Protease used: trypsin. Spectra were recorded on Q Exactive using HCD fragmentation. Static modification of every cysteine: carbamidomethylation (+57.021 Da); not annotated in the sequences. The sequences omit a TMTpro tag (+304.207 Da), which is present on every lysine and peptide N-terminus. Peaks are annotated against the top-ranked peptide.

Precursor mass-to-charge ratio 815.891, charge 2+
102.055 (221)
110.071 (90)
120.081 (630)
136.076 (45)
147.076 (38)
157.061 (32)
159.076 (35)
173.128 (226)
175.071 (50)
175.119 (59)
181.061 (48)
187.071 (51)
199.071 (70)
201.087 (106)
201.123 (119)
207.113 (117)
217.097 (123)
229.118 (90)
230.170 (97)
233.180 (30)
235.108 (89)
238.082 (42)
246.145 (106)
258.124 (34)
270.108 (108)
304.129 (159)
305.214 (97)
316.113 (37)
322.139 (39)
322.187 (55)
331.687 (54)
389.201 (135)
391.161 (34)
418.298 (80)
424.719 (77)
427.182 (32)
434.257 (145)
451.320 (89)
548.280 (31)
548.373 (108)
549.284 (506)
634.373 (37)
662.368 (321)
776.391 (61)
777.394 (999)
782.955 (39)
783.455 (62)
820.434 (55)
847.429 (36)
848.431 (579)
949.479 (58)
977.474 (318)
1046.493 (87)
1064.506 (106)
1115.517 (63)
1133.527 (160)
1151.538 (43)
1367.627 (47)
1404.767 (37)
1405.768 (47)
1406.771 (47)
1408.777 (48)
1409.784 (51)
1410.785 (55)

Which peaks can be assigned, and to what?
{"y2": 246.145, "b1": 434.257, "b2": 549.284, "b3": 662.368, "b4": 777.394, "b5": 848.431, "b6": 977.474, "b7": 1064.506, "b8": 1151.538, "y2-NH3": 229.118, "b7-H2O": 1046.493, "b8-H2O": 1133.527, "b10-H2O": 1367.627, "a3": 634.373, "a5": 820.434, "a6": 949.479, "int(SS-CO)": 147.076, "int(SS-H2O)": 157.061, "int(DA-CO)": 159.076, "int(SL-CO)": 173.128, "int(SS)": 175.071, "int(DA)": 187.071, "int(AE)": 201.087, "int(SL)": 201.123, "int(SF-CO)": 207.113, "int(SF-H2O)": 217.097, "int(SF)": 235.108, "int(SSF-H2O)": 304.129, "int(DAE)": 316.113, "int(SSF)": 322.139, "Imm-E": 102.055, "Imm-F": 120.081, "cleaved tag": 305.214}

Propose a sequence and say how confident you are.
EDIDAESSFSLN (confidence 99%)